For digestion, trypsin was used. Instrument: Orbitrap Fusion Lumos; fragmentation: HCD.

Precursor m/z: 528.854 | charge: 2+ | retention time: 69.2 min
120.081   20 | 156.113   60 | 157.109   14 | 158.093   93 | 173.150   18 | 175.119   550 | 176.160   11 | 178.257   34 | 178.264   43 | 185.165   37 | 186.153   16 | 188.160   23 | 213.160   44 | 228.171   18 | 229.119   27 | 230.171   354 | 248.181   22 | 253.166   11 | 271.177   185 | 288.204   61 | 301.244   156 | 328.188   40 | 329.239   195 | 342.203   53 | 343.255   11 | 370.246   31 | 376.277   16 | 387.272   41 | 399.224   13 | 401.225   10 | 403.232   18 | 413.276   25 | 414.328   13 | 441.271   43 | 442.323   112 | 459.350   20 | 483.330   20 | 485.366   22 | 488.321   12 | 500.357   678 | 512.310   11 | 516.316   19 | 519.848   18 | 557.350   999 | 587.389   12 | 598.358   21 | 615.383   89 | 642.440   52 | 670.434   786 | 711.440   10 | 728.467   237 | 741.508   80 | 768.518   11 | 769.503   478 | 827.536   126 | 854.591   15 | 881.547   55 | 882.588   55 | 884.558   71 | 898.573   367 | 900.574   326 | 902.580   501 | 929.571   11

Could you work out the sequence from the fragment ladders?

With m/z 528.854 and charge 2+, the precursor has a neutral mass of 1055.693 Da.

The y series is read from the C-terminus and starts from water plus a proton (19.018):
y1 175.119: +156.101 = R
y2 288.204: +113.085 = L/I
y3 387.272: +99.068 = V
y4 500.357: +113.085 = L/I
y5 615.383: +115.026 = D
y6 728.467: +113.084 = L/I
The last y ion falls 328.23 short of MH+, which corresponds to V with the terminal +229.16

Reading the b ions from the N-terminus, with a proton (1.007) as the start:
b1 329.239: +328.232 = V with the terminal +229.16
b2 442.323: +113.084 = L/I
b3 557.350: +115.027 = D
b4 670.434: +113.084 = L/I
b5 769.503: +99.069 = V
b6 882.588: +113.085 = L/I
Interval from the last b ion to the full peptide (MH+ less H2O): 156.10 = R

The spectrum is assigned to (+229.16)-VLDLVLR, calculated mass 1055.691 Da. The steps do not tell L from I, so the letters chosen there are not shown by the ladders.

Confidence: confident, 99%
Explained peaks: b3 = 557.350 | b4 = 670.434 | y4 = 500.357 | y1 = 175.119 | b5 = 769.503 | whole tag = 230.171 | y6 = 728.467 | b1 = 329.239 | y2-17 = 271.177 | a1 = 301.244 | b2 = 442.323 | y1-17 = 158.093 | y5 = 615.383 | a5 = 741.508 | y2 = 288.204 | b6 = 882.588 | LDL internal = 342.203 | a4 = 642.440 | LV internal = 213.160 | LDLV internal = 441.271 | y3 = 387.272 | DLV internal = 328.188 | LV-28 internal = 185.165 | y3-17 = 370.246 | LD internal = 229.119 | y5-17 = 598.358 | y4-17 = 483.330 | precursor-18(2+) = 519.848 | a6 = 854.591 | y1-18 = 157.109 | a2 = 414.328 | y6-17 = 711.440